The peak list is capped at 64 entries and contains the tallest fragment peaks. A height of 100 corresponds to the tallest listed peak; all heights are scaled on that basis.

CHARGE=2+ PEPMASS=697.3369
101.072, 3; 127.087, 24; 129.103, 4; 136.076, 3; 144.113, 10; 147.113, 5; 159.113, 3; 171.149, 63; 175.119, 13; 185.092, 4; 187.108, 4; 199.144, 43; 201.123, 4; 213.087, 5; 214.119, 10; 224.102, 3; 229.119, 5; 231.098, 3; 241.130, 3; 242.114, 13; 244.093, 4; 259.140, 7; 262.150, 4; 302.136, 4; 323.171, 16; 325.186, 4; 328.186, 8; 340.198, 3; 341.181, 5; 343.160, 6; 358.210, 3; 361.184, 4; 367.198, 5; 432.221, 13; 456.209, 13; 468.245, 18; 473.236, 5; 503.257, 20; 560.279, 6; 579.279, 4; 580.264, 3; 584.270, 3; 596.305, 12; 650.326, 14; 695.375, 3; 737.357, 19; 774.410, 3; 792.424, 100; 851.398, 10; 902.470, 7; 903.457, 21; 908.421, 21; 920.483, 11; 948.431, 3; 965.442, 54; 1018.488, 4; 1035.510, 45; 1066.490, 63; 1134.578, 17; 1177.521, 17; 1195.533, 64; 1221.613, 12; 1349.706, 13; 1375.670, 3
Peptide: VVETGGNSFAAE(cam)R
Posterior probability: 90%
Mods: carbamidomethylation on E12
Elemental formula: C58H92N18O22
Calculated monoisotopic mass: 1392.6634 Da
Precursor error: -2.9 ppm
Matched intensity: 51%
Bond coverage: 11 of 12
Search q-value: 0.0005
Organism: Pseudomonas aeruginosa
Neutral mass: 1392.659 Da
Stretches of unproven order: none
Ions assigned: a2 (171.149); y1 (175.119); b2 (199.144); VE-CO internal (201.123); ET-H2O internal (213.087); VE internal (229.119); ET internal (231.098); b3 (328.186); y2 (361.184); y3 (432.221); b5-H2O (468.245); y4 (503.257); y5 (650.326); y6 (737.357); y7 (851.398); y8 (908.421); y9 (965.442); y10 (1066.490); y11-H2O (1177.521); y11 (1195.533)

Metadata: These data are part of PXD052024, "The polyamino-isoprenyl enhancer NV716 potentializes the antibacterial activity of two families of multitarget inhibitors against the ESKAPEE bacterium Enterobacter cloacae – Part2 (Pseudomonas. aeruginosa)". The material is from Pseudomonas aeruginosa BWHPSA046. Recorded for this sample: strain: PAO1; material: total cell lysate; extract: streptavidin enrichment of desthiobiotin-clicked proteins. The proteins were cleaved with trypsin. Acquired on Q Exactive Plus. Processing: isotope clusters collapsed and converted to charge 1; other peaks left as measured.